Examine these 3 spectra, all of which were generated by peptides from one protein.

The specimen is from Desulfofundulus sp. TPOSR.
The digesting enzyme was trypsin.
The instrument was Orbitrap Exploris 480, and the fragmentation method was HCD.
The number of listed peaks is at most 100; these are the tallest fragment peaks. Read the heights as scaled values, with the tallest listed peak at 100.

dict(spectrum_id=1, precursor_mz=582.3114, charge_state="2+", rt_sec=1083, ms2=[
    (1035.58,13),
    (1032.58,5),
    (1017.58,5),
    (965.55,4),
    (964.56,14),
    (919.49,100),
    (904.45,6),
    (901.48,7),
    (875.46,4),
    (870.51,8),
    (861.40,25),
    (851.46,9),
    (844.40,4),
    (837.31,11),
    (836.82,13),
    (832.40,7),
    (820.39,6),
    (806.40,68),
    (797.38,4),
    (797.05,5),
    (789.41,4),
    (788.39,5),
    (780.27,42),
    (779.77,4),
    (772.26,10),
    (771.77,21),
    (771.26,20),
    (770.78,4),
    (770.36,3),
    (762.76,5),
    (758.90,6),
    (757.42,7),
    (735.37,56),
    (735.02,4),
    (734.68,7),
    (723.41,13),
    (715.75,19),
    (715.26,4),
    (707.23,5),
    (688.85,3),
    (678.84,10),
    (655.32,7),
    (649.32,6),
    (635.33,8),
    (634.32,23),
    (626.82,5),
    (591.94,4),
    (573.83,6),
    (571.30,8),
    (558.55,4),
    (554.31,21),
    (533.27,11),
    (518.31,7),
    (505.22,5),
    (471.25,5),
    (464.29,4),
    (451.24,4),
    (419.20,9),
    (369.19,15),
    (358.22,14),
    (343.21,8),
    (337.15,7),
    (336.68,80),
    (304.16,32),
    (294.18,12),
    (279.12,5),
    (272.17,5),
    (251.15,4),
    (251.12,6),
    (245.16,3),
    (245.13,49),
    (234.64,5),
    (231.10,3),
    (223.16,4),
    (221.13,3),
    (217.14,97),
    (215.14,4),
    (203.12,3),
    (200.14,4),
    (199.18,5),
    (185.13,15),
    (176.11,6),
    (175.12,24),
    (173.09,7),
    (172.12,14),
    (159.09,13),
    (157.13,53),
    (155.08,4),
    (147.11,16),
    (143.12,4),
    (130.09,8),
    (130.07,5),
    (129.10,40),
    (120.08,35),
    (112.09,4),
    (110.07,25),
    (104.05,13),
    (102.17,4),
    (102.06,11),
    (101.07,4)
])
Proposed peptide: MILATTTQER
How sure: high
Fragment matches: 101.07: imm. Q; 102.06: imm. E; 104.05: imm. M; 112.09: imm. R-NH3; 175.12: y1; 217.14: a2; 245.13: b2; 304.16: y2; 358.22: b3; 451.24: y8-H2O^2+; 533.27: y4; 634.32: y5; 735.37: y6; 788.39: y7-H2O; 806.40: y7; 901.48: y8-H2O; 919.49: y8; 1032.58: y9

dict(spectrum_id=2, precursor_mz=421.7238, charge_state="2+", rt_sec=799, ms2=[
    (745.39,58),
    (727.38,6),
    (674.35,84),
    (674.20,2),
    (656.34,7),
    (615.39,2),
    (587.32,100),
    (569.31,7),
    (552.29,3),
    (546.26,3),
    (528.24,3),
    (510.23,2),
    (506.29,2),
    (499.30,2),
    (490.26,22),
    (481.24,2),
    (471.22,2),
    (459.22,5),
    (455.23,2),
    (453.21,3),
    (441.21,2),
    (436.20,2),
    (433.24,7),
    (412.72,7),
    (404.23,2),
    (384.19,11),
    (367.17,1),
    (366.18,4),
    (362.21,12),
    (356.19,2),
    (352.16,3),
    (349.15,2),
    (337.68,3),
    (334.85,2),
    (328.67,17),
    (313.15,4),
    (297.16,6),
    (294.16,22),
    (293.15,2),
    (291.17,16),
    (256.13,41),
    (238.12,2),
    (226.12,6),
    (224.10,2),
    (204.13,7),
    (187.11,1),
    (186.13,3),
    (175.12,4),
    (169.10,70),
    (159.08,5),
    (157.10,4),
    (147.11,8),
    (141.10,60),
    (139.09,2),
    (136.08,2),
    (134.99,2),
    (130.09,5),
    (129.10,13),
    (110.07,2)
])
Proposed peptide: PASPGAASGK
How sure: high
Fragment matches: 129.10: y1-H2O; 130.09: y1-NH3; 141.10: a2; 147.11: y1; 159.08: internal AS; 169.10: b2; 186.13: y2-H2O; 187.11: y2-NH3; 204.13: y2; 226.12: internal PGA; 238.12: b3-H2O; 256.13: b3; 291.17: y3; 294.16: y7^2+; 297.16: internal PGAA; 313.15: internal ASPG; 328.67: y8-H2O^2+; 337.68: y8^2+; 362.21: y4; 384.19: internal PGAAS; 412.72: parent-H2O^2+; 433.24: y5; 441.21: internal PGAASG; 481.24: b6; 490.26: y6; 569.31: y7-H2O; 587.32: y7; 656.34: y8-H2O; 674.35: y8; 727.38: y9-H2O; 745.39: y9

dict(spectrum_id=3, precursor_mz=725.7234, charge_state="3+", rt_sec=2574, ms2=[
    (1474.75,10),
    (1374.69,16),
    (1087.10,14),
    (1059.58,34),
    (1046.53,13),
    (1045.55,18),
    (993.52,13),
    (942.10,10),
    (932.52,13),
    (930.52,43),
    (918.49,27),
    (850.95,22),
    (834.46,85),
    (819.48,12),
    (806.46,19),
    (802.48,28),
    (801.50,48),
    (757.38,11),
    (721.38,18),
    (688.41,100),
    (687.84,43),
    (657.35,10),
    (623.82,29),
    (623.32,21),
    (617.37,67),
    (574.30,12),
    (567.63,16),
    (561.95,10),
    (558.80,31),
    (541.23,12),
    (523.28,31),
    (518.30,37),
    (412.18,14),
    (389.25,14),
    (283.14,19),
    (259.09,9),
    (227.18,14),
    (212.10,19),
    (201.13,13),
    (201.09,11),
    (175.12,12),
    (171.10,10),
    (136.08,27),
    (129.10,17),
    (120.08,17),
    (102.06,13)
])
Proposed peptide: PPLHEFLPNAEELAVEITR
How sure: high
Fragment matches: 102.06: imm. E; 120.08: imm. F; 175.12: y1; 201.09: internal AE; 212.10: internal PN; 259.09: internal EE; 283.14: internal PNA; 389.25: y3; 518.30: y4; 523.28: b9^2+; 541.23: internal PNAEE; 558.80: b10^2+; 574.30: b5; 617.37: y5; 623.32: b11^2+; 623.82: b11^2+ iso1; 687.84: b12^2+; 688.41: y6; 721.38: b6; 801.50: y7; 806.46: a7; 834.46: b7; 930.52: y8; 1045.55: b9; 1059.58: y9; 1374.69: b12

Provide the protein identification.
Pyruvate, phosphate dikinase (SAMN02745219_00017, A0A1M6A5N3, Desulfofundulus thermosubterraneus).

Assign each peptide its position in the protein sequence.
PASPGAASGK (395-404), MILATTTQER (576-585), PPLHEFLPNAEELAVEITR (619-637).

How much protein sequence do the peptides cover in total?
Coverage 4% (39/880 residues).